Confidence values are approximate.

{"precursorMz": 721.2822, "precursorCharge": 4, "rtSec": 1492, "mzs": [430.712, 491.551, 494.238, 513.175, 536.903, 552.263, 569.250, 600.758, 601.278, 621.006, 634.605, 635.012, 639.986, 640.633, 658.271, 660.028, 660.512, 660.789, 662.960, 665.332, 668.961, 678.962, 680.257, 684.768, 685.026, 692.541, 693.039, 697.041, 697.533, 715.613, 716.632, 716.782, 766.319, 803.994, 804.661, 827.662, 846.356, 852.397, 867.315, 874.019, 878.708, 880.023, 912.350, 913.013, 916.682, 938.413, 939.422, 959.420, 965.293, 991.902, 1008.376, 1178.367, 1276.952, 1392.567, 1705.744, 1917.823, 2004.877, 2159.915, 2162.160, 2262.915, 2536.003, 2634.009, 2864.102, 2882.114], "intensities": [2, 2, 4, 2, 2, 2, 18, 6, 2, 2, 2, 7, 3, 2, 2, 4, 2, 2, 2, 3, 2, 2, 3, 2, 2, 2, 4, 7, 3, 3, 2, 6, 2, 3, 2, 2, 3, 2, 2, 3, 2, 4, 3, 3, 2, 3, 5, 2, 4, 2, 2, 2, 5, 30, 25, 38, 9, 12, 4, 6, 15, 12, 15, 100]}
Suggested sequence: FTGS(ph)FDDDPDPHRDPY(ph)GEEVDRR - 65% or FT(ph)GSFDDDPDPHRDPY(ph)GEEVDRR - 35%
The site of the modification is ambiguous.
From protein: Protein transport protein Sec16A (SEC16A, O15027)
Position in protein: 1324-1346
Organism: Homo sapiens
Measured neutral mass: 2881.100 Da
Assignments for the leading candidate: [(430.712, "y_7++"), (600.758, "y_9++"), (658.271, "y_10++"), (536.903, "y_12+++"), (1705.744, "y_13"), (569.250, "y_13+++"), (1917.823, "y_15"), (959.420, "y_15++"), (716.632, "y_17+++"), (2262.915, "y_18"), (803.994, "y_19+++"), (2634.009, "y_21"), (912.350, "y_22+++"), (965.293, "b_8"), (2536.003, "y_21-H3PO4"), (867.315, "b_8-H3PO4"), (716.782, "precursor-H2O++++"), (2882.114, "precursor")]

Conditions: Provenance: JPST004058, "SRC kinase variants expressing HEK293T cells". Sample organism: Homo sapiens. The proteins were cleaved with trypsin.